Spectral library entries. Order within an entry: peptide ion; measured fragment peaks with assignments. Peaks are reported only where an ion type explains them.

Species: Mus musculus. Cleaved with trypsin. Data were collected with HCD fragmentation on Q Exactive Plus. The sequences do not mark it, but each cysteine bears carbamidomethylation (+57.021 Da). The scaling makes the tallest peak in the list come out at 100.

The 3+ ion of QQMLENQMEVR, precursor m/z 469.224
(101.071 : 27) = a1, (102.055 : 66) = E immonium, (104.053 : 42) = M immonium, (158.092 : 19) = y1-NH3, (175.119 : 100) = y1
(239.114 : 17) = b2-H2O, (240.097 : 29) = b2-NH3, (257.125 : 22) = b2, (274.187 : 97) = y2, (370.154 : 20) = b3-H2O
(371.134 : 43) = b3-NH3, (385.217 : 27) = y3-H2O, (388.163 : 28) = b3, (403.229 : 85) = y3, (483.238 : 26) = b4-H2O
(484.225 : 16) = b4-NH3, (501.247 : 21) = b4, (534.269 : 82) = y4, (645.302 : 22) = y5-NH3
Certainty: 0.99

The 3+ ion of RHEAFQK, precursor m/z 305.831
(84.045 : 49) = E-H2O immonium, (84.081 : 100) = K-NH3 immonium, (101.071 : 21) = Q immonium, (101.108 : 3) = K immonium, (102.055 : 50) = E immonium
(110.071 : 14) = H immonium, (112.087 : 7) = R-NH3 immonium, (120.081 : 99) = F immonium, (129.102 : 61) = y1-H2O, (130.086 : 23) = y1-NH3
(139.074 : 3) = b2-NH3++, (147.113 : 18) = y1, (147.587 : 17) = b2++, (183.076 : 2) = internal EA-H2O, (191.117 : 5) = internal AF-CO
(201.086 : 4) = internal EA, (212.108 : 11) = b3++, (219.112 : 3) = internal AF, (247.627 : 15) = b4++, (257.160 : 7) = y2-H2O
(258.144 : 20) = y2-NH3, (266.172 : 5) = a2, (275.171 : 6) = y2, (276.132 : 9) = internal FQ, (277.141 : 6) = b2-NH3
(294.167 : 32) = b2, (321.162 : 3) = b5++, (422.239 : 9) = y3, (423.206 : 16) = b3, (466.252 : 5) = a4
(476.238 : 3) = b4-H2O, (493.275 : 7) = y4, (494.246 : 35) = b4, (613.322 : 10) = a5, (641.315 : 14) = b5
Certainty: 0.99

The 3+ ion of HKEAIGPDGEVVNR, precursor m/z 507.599
(110.071 : 100) = H immonium, (175.119 : 51) = y1, (266.161 : 18) = b2, (270.108 : 32) = internal GPD, (272.133 : 13) = y2-NH3
(289.161 : 27) = y2, (371.193 : 11) = internal EAIG, (388.230 : 66) = y3, (395.201 : 11) = b3, (443.224 : 14) = y8++
(466.242 : 16) = b4, (487.299 : 88) = y4, (579.325 : 24) = b5, (616.338 : 20) = y5, (636.348 : 26) = b6
(673.362 : 83) = y6, (770.370 : 20) = y7-H2O, (771.362 : 10) = y7-NH3, (788.389 : 73) = y7, (885.429 : 14) = y8
(942.459 : 18) = y9
Certainty: 0.99